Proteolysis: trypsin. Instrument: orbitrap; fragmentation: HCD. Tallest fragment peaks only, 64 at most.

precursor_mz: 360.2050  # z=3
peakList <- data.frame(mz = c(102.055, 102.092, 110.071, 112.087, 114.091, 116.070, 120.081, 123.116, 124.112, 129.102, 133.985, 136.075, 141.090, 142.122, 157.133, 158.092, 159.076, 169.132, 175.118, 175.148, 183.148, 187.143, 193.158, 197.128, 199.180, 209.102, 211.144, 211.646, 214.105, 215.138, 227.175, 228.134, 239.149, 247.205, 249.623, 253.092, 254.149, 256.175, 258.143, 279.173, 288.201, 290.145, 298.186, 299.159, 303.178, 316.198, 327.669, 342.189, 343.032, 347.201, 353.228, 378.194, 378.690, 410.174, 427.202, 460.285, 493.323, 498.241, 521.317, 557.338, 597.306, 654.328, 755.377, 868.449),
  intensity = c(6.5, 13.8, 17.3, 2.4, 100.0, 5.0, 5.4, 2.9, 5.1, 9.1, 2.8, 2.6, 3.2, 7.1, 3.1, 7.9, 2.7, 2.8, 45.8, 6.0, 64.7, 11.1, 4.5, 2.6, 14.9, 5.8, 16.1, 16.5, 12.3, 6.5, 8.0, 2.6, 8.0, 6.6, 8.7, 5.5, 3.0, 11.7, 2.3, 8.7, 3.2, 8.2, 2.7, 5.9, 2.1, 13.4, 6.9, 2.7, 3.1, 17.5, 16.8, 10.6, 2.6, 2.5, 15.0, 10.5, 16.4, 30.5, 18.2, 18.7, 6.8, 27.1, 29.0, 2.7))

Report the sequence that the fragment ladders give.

Neutral mass 1077.593 Da (precursor m/z 360.2050, 3+).

Start at 19.018 (water plus a proton) and follow the y series from the C-terminus:
y1 175.118: +156.100 = R
y2 290.145: +115.027 = D
y3 427.202: +137.057 = H
y4 498.241: +71.039 = A
y5 597.306: +99.065 = V
y6 654.328: +57.022 = G
y7 755.377: +101.049 = T
y8 868.449: +113.072 = L/I
From the final y ion to the full peptide (MH+): 210.15 = possibly L/I + P (order not shown)

Putting the steps together: [210.15]LTGVAHDR. This is not a full sequence. Leu and Ile weigh the same, so both are written L.

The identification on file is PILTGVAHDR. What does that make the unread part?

210.15 = PI (calculated 210.137)
Its calculated mass is 1077.593 Da, and the precursor gives 1077.593.

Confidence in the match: 0.99
Annotation: 110.071 (Imm-H), 112.087 (Imm-R-NH3), 158.092 (y1-NH3), 159.076 (internal-TG), 175.118 (y1), 183.148 (a2), 187.143 (internal-LT-CO), 197.128 (internal-LT-H2O), 199.180 (internal-IL-CO), 209.102 (internal-AH), 211.144 (b2), 214.105 (y3^2+), 215.138 (internal-LT), 227.175 (internal-IL), 228.134 (internal-GVA), 249.623 (y4^2+), 253.092 (internal-HD), 258.143 (internal-TGV), 290.145 (y2), 299.159 (y5^2+), 327.669 (y6^2+), 378.194 (y7^2+), 410.174 (y3-NH3), 427.202 (y3), 498.241 (y4), 597.306 (y5), 654.328 (y6), 755.377 (y7), 868.449 (y8)